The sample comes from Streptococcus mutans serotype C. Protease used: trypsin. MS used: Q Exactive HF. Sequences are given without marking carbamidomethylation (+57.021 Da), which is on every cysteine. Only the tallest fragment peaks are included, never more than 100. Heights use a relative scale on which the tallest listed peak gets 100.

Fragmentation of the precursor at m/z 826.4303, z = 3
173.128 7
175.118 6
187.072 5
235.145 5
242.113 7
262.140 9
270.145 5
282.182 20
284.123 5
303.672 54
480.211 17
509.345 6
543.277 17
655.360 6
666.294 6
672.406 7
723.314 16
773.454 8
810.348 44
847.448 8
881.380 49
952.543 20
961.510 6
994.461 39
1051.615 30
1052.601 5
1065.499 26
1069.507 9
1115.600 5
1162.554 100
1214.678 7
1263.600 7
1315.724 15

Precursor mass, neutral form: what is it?
Neutral mass = 3 × (m/z − 1.00728) = 2476.269 Da.

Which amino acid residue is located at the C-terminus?
Lysine (K)

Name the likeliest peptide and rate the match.
* SPGSTIKPLAVYTPAIASGWSMDK (confidence 99%)

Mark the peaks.
b3 (242.11), y2 (262.14), int TPA (270.15), int PLA (282.18), y4 (480.21), b6 (543.28), y5 (666.29), y6 (723.31), y7 (810.35), y8 (881.38), b10 (952.54), y9 (994.46), b11 (1051.62), y10 (1065.50), y11 (1162.55), b12 (1214.68), y12 (1263.60), b13 (1315.72)

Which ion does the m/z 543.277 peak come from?
Peak at m/z 543.277, assigned b6: the first 6 residues (SPGSTI), charge 1+.